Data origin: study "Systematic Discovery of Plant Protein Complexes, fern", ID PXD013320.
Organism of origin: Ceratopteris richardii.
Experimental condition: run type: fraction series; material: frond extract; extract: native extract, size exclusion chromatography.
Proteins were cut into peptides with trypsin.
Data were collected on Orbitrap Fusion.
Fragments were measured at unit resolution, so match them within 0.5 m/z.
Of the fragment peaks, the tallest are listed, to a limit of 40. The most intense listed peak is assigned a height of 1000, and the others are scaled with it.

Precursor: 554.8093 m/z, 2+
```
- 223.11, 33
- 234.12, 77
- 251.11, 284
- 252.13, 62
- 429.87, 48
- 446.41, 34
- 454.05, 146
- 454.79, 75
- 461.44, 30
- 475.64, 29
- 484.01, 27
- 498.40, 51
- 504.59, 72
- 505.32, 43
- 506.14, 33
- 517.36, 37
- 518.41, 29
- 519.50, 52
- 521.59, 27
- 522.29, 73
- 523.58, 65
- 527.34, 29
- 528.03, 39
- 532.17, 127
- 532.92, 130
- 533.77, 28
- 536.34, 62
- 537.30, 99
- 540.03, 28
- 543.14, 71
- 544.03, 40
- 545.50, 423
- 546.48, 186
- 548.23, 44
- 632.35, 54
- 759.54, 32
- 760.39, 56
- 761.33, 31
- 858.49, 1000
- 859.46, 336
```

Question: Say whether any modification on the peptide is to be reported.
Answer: No modifications to list.

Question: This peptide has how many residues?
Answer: 10 residues long.

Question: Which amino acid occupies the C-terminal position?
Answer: Arginine, symbol R.

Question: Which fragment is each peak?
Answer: 632.35: y6, 858.49: y8, 251.11: b2, 223.11: a2, 545.50: parent-H2O^2, 859.46: y8 M+1

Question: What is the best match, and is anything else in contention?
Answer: LHPEVTASVR, 0.99

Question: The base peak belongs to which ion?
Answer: m/z 858.49 is labelled y8, which refers to the last 8 residues (PEVTASVR), charge 1+.

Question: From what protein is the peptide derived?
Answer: Large ribosomal subunit protein bL9c (KP509_04G054000, A0A8T2UX29), residues 184 to 193.